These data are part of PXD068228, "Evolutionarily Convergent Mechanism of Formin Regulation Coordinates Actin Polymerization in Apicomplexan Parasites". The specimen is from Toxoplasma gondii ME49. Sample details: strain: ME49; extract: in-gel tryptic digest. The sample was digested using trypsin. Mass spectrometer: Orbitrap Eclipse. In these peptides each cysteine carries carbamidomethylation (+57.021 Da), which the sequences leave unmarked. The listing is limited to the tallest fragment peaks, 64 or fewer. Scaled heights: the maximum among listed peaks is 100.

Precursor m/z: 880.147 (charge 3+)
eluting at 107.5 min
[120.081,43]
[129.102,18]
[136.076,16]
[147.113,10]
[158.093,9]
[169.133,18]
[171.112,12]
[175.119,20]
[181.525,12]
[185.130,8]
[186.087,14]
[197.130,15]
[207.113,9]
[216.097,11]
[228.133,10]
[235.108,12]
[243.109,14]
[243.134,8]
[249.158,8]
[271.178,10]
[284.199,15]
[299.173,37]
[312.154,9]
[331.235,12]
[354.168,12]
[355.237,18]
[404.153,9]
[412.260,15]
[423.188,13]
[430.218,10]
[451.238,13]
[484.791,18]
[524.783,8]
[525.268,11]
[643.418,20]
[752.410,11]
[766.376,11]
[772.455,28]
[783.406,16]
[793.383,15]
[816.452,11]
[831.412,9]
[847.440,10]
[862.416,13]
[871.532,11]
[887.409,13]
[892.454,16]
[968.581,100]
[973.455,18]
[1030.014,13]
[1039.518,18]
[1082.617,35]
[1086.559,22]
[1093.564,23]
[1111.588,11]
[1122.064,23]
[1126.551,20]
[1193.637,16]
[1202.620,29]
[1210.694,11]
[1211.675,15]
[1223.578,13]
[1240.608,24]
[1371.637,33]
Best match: NALLENQLQSFAVQNPVEGAALLAK
P(correct): 0.99
Elemental formula: C117H192N32O37
Cleavages seen: 13 of 24
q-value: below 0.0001
Measured neutral mass: 2637.419 Da
Stretches of unproven order: N1-A2, E5-Q7, L8-S10, F11-V13, G19-L22, L23-A24
Fragment ions: 120.081 (immonium F), 129.102 (y1-H2O), 147.113 (y1), 158.093 (a2), 169.133 (PV-CO internal), 171.112 (AV internal), 185.130 (AL internal), 186.087 (b2), 197.130 (PV internal), 207.113 (SF-CO internal), 216.097 (QS internal), 228.133 (VQ internal), 235.108 (SF internal), 243.109 (NQ internal), 243.134 (LE internal), 271.178 (a3), 299.173 (b3), 331.235 (y3), 412.260 (b4), 484.791 (y10^2+), 525.268 (PVEGAA internal), 643.418 (y7), 766.376 (b7-NH3), 772.455 (y8), 783.406 (b7), 871.532 (y9), 968.581 (y10), 1082.617 (y11), 1093.564 (b10-H2O), 1111.588 (b10), 1193.637 (y12-NH3), 1210.694 (y12), 1240.608 (b11-H2O)